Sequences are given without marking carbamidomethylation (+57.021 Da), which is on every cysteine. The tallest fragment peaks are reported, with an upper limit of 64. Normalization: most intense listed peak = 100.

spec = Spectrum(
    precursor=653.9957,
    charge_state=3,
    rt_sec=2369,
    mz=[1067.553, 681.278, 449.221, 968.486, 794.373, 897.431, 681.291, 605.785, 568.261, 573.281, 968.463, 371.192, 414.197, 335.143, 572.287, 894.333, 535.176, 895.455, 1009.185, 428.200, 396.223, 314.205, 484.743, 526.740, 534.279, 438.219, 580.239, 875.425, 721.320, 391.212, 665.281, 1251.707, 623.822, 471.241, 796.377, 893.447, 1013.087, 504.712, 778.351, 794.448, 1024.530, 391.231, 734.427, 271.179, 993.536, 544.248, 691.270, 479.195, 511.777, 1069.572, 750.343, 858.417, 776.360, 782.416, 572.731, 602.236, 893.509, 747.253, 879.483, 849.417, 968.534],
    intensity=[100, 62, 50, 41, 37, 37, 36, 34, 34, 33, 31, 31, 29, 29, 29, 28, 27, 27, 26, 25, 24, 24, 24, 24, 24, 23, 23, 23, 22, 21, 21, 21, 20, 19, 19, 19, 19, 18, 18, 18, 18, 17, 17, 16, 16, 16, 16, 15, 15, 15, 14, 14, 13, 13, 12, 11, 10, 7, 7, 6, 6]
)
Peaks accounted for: 1067.553 -> b(10), 449.221 -> b(8)++, 968.486 -> b(9), 794.373 -> y(7), 897.431 -> b(8), 681.291 -> y(6), 572.287 -> b(5), 314.205 -> internal-VLT, 484.743 -> b(9)++, 534.279 -> b(10)++, 438.219 -> y(8)-H2O++, 580.239 -> y(5), 875.425 -> y(8)-H2O, 391.212 -> b(4)-H2O, 796.377 -> y(15)-NH3++, 893.447 -> y(8), 479.195 -> y(4), 776.360 -> y(7)-H2O, 782.416 -> b(7)
Matches:
1) TLHGYPIDAVVLTTGCDK: 99%
Mods: only the fixed ones
Calculated mass: 1958.9772 Da
Error: -6.1 ppm
Bonds covered: 9 of 17
Observed mass: 1958.965 Da

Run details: Source organism: Caulobacter vibrioides NA1000. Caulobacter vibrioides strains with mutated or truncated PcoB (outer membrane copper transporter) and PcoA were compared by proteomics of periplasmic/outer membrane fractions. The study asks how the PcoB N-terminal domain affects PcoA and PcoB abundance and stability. The sample: strain: NA1000; medium: PYE. Cleavage enzyme: trypsin. Instrument of acquisition: timsTOF Pro.